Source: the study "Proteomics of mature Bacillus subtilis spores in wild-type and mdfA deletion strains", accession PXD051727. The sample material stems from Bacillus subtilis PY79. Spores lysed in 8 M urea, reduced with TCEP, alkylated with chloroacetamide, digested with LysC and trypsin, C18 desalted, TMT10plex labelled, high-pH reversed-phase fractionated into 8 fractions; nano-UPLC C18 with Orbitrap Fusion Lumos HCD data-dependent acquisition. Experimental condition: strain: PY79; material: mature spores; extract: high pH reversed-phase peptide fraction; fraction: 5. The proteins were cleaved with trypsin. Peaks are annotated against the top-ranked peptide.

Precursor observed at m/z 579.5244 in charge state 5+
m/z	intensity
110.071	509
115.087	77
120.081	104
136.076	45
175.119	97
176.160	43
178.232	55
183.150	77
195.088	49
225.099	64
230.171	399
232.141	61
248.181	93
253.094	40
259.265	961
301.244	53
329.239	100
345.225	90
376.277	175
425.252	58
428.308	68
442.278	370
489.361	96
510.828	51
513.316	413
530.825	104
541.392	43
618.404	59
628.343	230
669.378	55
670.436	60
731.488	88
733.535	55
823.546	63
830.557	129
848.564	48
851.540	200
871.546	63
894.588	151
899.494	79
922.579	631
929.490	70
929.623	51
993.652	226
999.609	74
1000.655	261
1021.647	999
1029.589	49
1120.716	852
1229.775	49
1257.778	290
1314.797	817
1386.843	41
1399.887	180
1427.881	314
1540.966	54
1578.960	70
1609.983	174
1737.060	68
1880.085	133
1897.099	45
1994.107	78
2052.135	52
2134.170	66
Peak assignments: 175.119 = y1; 232.141 = y2; 345.225 = y3; 442.278 = y4; 513.316 = y5; 628.343 = y6; 899.494 = y9; 851.540 = b3; 922.579 = b4; 1021.647 = b5; 1120.716 = b6; 1257.778 = b7; 1314.797 = b8; 1427.881 = b9; 1540.966 = b10; 1880.085 = b13; 2052.135 = b15; 425.252 = y4-NH3; 1609.983 = b11-H2O; 823.546 = a3; 894.588 = a4; 993.652 = a5; 1229.775 = a7; 1399.887 = a9; 195.088 = HG internal; 225.099 = SH internal; 253.094 = HD internal; 110.071 = H immonium; 136.076 = Y immonium; 230.171 = cleaved tag
Rank 1: (tmt)-K(tmt)YTAVVHGLISHDDGTIDAPIGR, probability 99%
Monoisotopic mass: 2892.5863 Da
Cleavages seen: 17 of 22
Residues the ladder does not order: K1-T3, S11-D13, T16-I17